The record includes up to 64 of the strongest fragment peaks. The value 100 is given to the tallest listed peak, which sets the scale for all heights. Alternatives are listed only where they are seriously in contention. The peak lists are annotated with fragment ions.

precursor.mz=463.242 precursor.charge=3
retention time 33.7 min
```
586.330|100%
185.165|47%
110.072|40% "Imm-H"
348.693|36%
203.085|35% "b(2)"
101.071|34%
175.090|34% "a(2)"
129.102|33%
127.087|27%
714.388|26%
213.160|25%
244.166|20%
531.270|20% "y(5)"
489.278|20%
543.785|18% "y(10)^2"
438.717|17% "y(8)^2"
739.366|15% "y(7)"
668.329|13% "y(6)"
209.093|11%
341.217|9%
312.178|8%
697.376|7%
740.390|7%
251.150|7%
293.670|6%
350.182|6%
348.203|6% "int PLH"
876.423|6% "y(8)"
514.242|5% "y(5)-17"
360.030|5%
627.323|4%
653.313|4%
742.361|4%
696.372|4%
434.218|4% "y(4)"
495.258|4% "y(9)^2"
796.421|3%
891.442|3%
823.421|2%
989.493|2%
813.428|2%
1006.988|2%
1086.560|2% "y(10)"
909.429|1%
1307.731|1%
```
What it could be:
1) AMVPLHAHPAGMR, 99%
Modified residues: none; Calculated monoisotopic mass: 1386.7013 Da; Explained intensity: 32%; Bond coverage: 8 of 12; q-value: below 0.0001; Taxon: Mus musculus

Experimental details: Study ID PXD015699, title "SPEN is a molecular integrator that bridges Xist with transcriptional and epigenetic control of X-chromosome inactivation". Sample from Mus musculus. Enzyme used for proteolysis: trypsin. Spectra from Q Exactive HF-X, fragmentation method HCD.